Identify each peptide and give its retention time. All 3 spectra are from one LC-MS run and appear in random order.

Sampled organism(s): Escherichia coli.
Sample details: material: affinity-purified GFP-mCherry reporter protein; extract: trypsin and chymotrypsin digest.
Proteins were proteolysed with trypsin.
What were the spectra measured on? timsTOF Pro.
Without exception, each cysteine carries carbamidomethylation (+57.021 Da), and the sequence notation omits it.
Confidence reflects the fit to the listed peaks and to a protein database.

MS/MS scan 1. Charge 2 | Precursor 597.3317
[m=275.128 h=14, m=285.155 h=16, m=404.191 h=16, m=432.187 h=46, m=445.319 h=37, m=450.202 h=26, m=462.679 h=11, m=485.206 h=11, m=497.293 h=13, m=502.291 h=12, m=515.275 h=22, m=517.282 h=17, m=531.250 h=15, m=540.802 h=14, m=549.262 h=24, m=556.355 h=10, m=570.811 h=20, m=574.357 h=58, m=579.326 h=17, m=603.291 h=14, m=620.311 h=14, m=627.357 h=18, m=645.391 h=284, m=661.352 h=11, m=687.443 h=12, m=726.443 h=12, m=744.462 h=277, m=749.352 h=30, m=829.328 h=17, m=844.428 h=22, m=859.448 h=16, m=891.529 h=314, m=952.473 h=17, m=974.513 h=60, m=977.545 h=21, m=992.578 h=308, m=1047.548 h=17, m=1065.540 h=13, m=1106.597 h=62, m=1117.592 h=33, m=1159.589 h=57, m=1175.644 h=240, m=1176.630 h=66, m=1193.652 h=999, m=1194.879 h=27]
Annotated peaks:
1193.652	parent
891.529	y8
992.578	y9
645.391	y6
744.462	y7
574.357	y5
432.187	b4-H2O
445.319	y4
749.352	b7
450.202	b4
549.262	b5
515.275	b10-H2O^2
844.428	b8-H2O
1047.548	b10
531.250	b5-H2O
620.311	b6
726.443	y7-H2O
556.355	y5-H2O
Suggested sequence: SNTFVAELKGK
Estimated probability: 0.99
Eluted at 7.3 min

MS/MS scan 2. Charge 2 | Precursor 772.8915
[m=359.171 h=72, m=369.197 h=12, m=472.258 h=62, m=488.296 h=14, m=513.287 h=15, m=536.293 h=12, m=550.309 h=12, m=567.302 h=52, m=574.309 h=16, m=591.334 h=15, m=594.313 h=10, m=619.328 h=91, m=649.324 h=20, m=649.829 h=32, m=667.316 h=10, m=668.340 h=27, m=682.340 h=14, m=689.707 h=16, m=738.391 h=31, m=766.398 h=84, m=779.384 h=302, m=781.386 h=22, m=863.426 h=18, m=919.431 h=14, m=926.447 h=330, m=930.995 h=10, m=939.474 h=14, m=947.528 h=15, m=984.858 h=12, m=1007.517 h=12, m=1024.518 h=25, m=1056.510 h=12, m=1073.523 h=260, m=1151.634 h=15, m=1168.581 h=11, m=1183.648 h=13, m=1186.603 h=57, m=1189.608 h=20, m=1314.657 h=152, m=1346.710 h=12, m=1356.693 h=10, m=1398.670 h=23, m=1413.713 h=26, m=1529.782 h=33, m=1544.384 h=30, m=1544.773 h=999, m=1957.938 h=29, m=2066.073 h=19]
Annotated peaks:
1544.773	parent
926.447	y7
779.384	y6
1073.523	y8
1314.657	y10
619.328	b5
766.398	b6
359.171	b3
472.258	b4
1186.603	y9
567.302	y4
649.829	y10-NH3^2+i
1413.713	y11
1398.670	b11
649.324	y10-NH3^2
591.334	a5
682.340	y5
1056.510	y8-NH3
1168.581	y9-H2O
Suggested sequence: MVQLFFPDPWHK
Estimated probability: 0.99
Eluted at 16.1 min

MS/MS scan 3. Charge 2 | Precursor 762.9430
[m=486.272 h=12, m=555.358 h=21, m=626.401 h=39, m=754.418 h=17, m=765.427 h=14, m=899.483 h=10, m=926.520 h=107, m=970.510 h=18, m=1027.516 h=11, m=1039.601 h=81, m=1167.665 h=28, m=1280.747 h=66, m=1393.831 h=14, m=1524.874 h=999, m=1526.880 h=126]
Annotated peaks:
1524.874	parent
926.520	y8
1039.601	y9
1280.747	y11
626.401	y6
1167.665	y10
555.358	y5
970.510	b8
754.418	parent-NH3^2
1393.831	y12
486.272	b4
899.483	b7
Suggested sequence: MLLQLYHAGILPR
Estimated probability: 0.99
Eluted at 13.8 min